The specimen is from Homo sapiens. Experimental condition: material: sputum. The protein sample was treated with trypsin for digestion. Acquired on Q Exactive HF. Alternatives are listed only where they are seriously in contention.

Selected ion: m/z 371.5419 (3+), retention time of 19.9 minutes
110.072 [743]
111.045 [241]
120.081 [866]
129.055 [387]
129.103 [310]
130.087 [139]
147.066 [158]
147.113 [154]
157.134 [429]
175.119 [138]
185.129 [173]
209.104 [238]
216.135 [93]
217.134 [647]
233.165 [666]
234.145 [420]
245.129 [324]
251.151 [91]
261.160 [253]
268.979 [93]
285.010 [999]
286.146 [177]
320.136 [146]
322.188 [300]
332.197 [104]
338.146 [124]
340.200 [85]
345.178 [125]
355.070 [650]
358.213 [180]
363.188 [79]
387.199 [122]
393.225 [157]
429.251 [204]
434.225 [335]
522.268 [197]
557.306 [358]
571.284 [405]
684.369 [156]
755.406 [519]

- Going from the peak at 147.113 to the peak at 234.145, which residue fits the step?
  The difference is 87.032, which corresponds to serine (S), residue mass 87.032.

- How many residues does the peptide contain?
  It contains 10 residues.

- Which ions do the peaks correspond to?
  147.11 = y1; 234.15 = y2; 363.19 = y3; 434.23 = y4; 571.28 = y5; 286.15 = y5^2+; 684.37 = y6; 755.41 = y7; 245.13 = b2; 358.21 = b3; 429.25 = b4; 340.20 = b6^2+; 129.10 = y1-H2O; 130.09 = y1-NH3; 216.14 = y2-H2O; 345.18 = y3-H2O; 209.10 = y4-NH3^2+; 217.13 = a2; 157.13 = IA-CO internal; 185.13 = IA internal; 233.17 = FI-CO internal; 251.15 = IH internal; 261.16 = FI internal; 320.14 = HAE-H2O internal; 322.19 = AIH internal; 332.20 = FIA internal; 338.15 = HAE internal; 393.23 = AIHA internal; 110.07 = imm. H; 120.08 = imm. F

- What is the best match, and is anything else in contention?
  PFIAIHAESK
How sure: confident, 99%

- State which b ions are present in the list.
  b2, b3, b4 and b6.

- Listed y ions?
  y1, y2, y3, y4, y5, y6 and y7.

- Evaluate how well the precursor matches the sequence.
  The calculated m/z comes out at 371.5415, for an error of +1.1 ppm.

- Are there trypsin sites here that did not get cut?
  The peptide contains none.